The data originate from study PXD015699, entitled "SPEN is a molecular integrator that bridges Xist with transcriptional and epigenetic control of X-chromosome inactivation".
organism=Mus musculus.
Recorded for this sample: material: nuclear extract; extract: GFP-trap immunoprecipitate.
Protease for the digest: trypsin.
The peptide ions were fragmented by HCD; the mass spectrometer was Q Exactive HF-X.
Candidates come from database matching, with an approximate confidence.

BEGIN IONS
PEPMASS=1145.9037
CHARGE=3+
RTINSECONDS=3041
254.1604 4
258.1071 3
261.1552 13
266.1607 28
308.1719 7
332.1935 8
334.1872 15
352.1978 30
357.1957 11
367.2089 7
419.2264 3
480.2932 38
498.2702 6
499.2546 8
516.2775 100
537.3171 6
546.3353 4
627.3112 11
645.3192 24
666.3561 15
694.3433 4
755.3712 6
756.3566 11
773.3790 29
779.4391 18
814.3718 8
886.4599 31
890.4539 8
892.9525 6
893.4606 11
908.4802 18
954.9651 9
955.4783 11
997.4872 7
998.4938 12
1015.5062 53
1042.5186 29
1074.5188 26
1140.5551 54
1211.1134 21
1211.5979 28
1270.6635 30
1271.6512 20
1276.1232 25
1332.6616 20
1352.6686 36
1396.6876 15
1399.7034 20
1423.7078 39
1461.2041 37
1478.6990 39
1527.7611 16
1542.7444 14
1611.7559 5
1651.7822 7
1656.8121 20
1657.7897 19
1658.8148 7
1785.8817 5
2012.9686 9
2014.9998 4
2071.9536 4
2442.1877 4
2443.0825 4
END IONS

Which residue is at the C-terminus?
It is lysine (K).

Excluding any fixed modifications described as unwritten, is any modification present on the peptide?
No modifications to list.

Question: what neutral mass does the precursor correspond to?
3434.689 Da, where the mass equals 3 times (m/z − 1.00728).

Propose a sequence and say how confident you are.
ITHKGEIEIESDAPMKEQEAAIEIQEPSANK (prob. 0.99)

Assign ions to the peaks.
internal EQ 258.1071, y2 261.1552, internal HK 266.1607, y3 332.1935, b3-H2O 334.1872, b3 352.1978, internal PMK 357.1957, internal THK 367.2089, y4 419.2264, b4 480.2932, y5-H2O 498.2702, y5-NH3 499.2546, y5 516.2775, b5 537.3171, y6-H2O 627.3112, y6 645.3192, b6 666.3561, y7-H2O 755.3712, y7-NH3 756.3566, y7 773.3790, b7 779.4391, y8 886.4599, b16++ 890.4539, y16++ 892.9525, y16++ M+1 893.4606, b8 908.4802, b17++ 954.9651, y9-H2O 997.4872, y9 1015.5062, y19++ 1042.5186, b19-H2O++ 1074.5188, b22++ 1211.1134, y12 1270.6635, b12 1352.6686, y13 1399.7034, b13 1423.7078, y27++ 1478.6990, y14 1527.7611, y28++ 1542.7444, b15 1651.7822, y15 1656.8121, y18 2012.9686

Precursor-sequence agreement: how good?
The m/z calculates to 1145.9031, so the error is +0.5 ppm.

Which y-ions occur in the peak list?
y2, y3, y4, y5, y6, y7, y8, y9, y12, y13, y14, y15, y16, y18, y19, y27 and y28.

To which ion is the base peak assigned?
The ion y5 gives the peak at m/z 516.2775; it corresponds to the last 5 residues (PSANK), charge 1+.

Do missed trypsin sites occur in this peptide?
After K4 and K16; 2 in total.